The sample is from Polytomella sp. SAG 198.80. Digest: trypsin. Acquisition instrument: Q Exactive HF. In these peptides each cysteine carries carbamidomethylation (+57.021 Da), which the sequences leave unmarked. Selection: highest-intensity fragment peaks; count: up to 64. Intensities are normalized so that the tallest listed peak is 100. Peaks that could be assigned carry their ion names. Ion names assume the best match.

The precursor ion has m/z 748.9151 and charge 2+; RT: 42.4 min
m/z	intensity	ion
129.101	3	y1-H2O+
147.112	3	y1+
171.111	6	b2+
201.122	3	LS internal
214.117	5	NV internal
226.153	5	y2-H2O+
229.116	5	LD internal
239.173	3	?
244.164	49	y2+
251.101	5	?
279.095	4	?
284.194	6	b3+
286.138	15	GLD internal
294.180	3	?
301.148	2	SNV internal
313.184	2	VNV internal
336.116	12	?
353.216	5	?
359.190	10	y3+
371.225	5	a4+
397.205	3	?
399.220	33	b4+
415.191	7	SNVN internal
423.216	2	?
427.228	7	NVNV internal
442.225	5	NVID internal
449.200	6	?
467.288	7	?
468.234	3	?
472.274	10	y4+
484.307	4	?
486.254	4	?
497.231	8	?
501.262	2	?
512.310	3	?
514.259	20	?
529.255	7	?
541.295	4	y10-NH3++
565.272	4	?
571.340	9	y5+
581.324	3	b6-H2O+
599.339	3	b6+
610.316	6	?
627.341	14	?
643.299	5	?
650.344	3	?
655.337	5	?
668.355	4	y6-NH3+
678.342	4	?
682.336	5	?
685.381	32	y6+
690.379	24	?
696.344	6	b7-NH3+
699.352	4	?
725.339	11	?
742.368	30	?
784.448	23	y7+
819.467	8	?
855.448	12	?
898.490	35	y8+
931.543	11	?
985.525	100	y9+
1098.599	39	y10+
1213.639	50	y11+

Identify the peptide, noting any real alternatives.
LGLDLSNVNVIDPK - 0.99

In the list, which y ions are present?
y1, y2, y3, y4, y5, y6, y7, y8, y9, y10 and y11.